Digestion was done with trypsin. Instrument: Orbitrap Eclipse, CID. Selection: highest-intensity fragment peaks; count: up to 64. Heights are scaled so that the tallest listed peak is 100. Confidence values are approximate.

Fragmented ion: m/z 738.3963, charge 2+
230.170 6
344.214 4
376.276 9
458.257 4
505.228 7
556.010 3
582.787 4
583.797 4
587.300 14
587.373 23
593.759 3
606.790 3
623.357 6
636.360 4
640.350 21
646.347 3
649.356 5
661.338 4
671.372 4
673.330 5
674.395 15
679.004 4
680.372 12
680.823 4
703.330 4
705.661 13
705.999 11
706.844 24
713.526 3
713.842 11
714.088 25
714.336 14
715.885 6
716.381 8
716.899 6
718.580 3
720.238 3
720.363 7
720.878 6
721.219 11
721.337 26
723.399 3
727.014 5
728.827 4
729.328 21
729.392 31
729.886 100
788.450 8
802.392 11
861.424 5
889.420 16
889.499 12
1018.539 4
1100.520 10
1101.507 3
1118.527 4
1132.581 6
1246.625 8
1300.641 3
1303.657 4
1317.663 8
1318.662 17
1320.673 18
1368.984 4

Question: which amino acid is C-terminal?
Lysine, K.

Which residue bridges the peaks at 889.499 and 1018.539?
With a residue mass of 129.043, glutamate (E) matches the gap of 129.040.

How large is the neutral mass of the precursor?
1474.778 Da, i.e. (m/z − 1.00728) × 2.

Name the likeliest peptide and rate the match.
[TMT6plex]-NNETNSPNK[TMT6plex]
Probability: 0.99

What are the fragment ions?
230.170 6 cleaved tag
344.214 4 b1
376.276 9 y1
458.257 4 b2
505.228 7 ?
556.010 3 ?
582.787 4 ?
583.797 4 ?
587.300 14 b3
587.373 23 y3
593.759 3 ?
606.790 3 ?
623.357 6 ?
636.360 4 ?
640.350 21 ?
646.347 3 ?
649.356 5 ?
661.338 4 ?
671.372 4 ?
673.330 5 ?
674.395 15 ?
679.004 4 ?
680.372 12 ?
680.823 4 ?
703.330 4 ?
705.661 13 ?
705.999 11 ?
706.844 24 ?
713.526 3 ?
713.842 11 ?
714.088 25 ?
714.336 14 ?
715.885 6 ?
716.381 8 ?
716.899 6 ?
718.580 3 ?
720.238 3 ?
720.363 7 ?
720.878 6 ?
721.219 11 ?
721.337 26 ?
723.399 3 ?
727.014 5 ?
728.827 4 ?
729.328 21 ?
729.392 31 prec-H2O++
729.886 100 prec-NH3++
788.450 8 y5
802.392 11 b5
861.424 5 a6
889.420 16 b6
889.499 12 y6
1018.539 4 y7
1100.520 10 b8
1101.507 3 ?
1118.527 4 ?
1132.581 6 y8
1246.625 8 ?
1300.641 3 ?
1303.657 4 ?
1317.663 8 ?
1318.662 17 ?
1320.673 18 ?
1368.984 4 ?

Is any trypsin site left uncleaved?
No missed sites.

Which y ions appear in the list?
y1, y3, y5, y6, y7 and y8.

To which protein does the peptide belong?
Heat shock protein 110 (PF3D7_0708800, Q8IC01), residues 584 to 592.